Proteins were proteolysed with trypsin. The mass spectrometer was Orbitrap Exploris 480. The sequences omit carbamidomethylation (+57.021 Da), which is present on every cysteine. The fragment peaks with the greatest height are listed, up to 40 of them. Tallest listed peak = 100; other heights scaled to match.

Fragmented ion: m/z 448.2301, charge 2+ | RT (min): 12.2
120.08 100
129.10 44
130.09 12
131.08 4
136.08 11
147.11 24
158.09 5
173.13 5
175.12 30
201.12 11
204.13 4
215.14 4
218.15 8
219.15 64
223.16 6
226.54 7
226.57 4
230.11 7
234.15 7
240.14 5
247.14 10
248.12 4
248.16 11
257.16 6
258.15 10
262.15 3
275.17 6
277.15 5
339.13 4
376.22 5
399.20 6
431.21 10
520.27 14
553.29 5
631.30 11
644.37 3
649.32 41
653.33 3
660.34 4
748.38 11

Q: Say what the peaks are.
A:
ion	m/z
y1 +K	147.11
y2 +Q	275.17
y3 +T	376.22
y5 +GS	520.27
y6 +E	649.32
y7 +V	748.38
b2 +FV	247.14
y1-H2O	129.10
y1-NH3	130.09
y2-H2O	257.16
y2-NH3	258.15
y6-H2O	631.30
a2	219.15
TQ internal	230.11
Imm-F	120.08

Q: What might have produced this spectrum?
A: FVEGSTQK 0.99

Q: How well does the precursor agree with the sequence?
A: Error +1.1 ppm vs. calculated m/z 448.2296.